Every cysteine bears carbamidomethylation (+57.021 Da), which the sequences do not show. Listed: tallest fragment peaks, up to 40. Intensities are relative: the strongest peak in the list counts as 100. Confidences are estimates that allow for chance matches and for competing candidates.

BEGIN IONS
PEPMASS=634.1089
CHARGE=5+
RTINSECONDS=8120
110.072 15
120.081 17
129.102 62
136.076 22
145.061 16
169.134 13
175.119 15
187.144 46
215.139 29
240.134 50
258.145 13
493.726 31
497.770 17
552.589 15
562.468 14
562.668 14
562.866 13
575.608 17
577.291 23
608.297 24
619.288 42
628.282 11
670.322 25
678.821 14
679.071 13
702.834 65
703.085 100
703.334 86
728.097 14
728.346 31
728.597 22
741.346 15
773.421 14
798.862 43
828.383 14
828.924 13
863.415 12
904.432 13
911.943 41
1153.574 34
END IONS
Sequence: [+43.0058]-TLTPGGHAEHDGKPFCHKPCYATLFGPK
Match probability: 60%
Also possible: nothing close
Ions assigned:
1153.574 → y10
577.291 → y10(2+)
863.415 → y14(2+)
911.943 → y15(2+)
608.297 → y15(3+)
904.432 → y24(3+)
562.468 → y25(5+)
145.061 → b1
258.145 → b2
129.102 → y1-H2O
240.134 → b2-H2O
110.072 → imm. H
120.081 → imm. F
136.076 → imm. Y
562.668 → y25(5+) iso1
562.866 → y25(5+) iso2

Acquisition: Organism(s): Homo sapiens. The digesting enzyme was trypsin. Fragmentation used: HCD.